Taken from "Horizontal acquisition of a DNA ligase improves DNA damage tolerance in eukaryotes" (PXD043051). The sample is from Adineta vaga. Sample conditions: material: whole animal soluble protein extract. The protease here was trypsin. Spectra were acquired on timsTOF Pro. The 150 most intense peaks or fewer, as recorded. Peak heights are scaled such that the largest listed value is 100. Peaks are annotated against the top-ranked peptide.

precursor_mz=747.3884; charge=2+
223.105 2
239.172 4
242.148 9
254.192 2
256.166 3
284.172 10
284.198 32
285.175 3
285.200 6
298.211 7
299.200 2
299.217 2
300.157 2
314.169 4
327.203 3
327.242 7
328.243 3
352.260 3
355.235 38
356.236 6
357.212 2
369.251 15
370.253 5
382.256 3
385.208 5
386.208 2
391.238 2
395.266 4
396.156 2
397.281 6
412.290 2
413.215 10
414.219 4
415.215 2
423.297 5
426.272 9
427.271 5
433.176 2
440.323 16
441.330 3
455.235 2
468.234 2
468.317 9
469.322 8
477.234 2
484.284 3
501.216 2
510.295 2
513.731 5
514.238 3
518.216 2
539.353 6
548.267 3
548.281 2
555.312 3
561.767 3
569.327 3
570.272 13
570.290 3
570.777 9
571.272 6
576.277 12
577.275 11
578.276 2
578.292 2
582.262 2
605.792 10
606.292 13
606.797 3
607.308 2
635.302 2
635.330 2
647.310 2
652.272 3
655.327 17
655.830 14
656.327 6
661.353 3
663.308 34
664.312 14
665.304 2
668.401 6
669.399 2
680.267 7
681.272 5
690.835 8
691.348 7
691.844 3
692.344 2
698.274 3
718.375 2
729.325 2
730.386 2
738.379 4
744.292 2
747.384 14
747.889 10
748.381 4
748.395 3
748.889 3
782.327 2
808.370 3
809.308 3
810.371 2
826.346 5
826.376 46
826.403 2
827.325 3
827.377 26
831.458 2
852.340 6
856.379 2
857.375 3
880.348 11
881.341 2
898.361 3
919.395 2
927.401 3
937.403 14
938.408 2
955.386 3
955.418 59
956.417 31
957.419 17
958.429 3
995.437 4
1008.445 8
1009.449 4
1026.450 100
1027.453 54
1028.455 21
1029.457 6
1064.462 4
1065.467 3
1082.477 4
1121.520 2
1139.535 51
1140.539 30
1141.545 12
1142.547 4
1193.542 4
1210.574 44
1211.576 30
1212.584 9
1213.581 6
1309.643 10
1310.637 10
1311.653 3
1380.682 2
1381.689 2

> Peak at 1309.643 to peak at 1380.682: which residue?
The gap equals 71.039 and corresponds to alanine (A), which has a residue mass of 71.037.

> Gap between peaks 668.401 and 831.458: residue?
The two peaks differ by 163.057; this matches tyrosine (Y), residue mass 163.063.

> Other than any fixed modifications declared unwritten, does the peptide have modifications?
No.

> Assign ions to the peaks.
* 284.172 = y2
* 413.215 = y3
* 576.277 = y4
* 663.308 = y5
* 826.376 = y6
* 955.418 = y7
* 1026.450 = y8
* 513.731 = y8^2
* 1139.535 = y9
* 570.272 = y9^2
* 1210.574 = y10
* 605.792 = y10^2
* 1309.643 = y11
* 655.327 = y11^2
* 1380.682 = y12
* 690.835 = y12^2
* 284.198 = b3
* 355.235 = b4
* 468.317 = b5
* 539.353 = b6
* 668.401 = b7
* 831.458 = b8
* 808.370 = y6-H2O
* 937.403 = y7-H2O
* 1008.445 = y8-H2O
* 1121.520 = y9-H2O
* 561.767 = y9-NH3^2
* 1193.542 = y10-NH3
* 327.242 = a4
* 440.323 = a5
* 738.379 = prec-H2O^2
* 747.384 = prec^2
* 242.148 = internal-AVA
* 256.166 = internal-ALA
* 314.169 = internal-LAE
* 385.208 = internal-ALAE
* 477.234 = internal-LAEY
* 285.175 = y2 13C
* 285.200 = b3 13C
* 328.243 = a4 13C
* 356.236 = b4 13C
* 386.208 = internal-ALAE 13C
* 414.219 = y3 13C
* 441.330 = a5 13C
* 514.238 = y8^2 13C
* 570.777 = y9^2 13C
* 606.292 = y10^2 13C
* 606.797 = y10^2 13C2
* 655.830 = y11^2 13C
* 656.327 = y11^2 13C2
* 664.312 = y5 13C
* 669.399 = b7 13C
* 747.889 = prec^2 13C
* 748.395 = prec^2 13C2
* 827.377 = y6 13C
* 938.408 = y7-H2O 13C
* 956.417 = y7 13C
* 957.419 = y7 13C2
* 958.429 = y7 13C3
* 1009.449 = y8-H2O 13C
* 1027.453 = y8 13C
* 1028.455 = y8 13C2
* 1029.457 = y8 13C3
* 1140.539 = y9 13C
* 1141.545 = y9 13C2
* 1142.547 = y9 13C3
* 1211.576 = y10 13C
* 1212.584 = y10 13C2
* 1213.581 = y10 13C3
* 1310.637 = y11 13C
* 1381.689 = y12 13C

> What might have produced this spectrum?
IAVALAEYSYEHK
How sure: 99%
Competing matches: none found

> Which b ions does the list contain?
b3, b4, b5, b6, b7 and b8.

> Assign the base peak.
m/z: 1026.450 | Ion: y8 | Description: the last 8 residues (AEYSYEHK), charge 1+

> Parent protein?
Malic enzyme (IZO911_LOCUS6413, A0A818HFW8, Adineta steineri), residues 561 to 573; it is shared, with other genes numbering 2.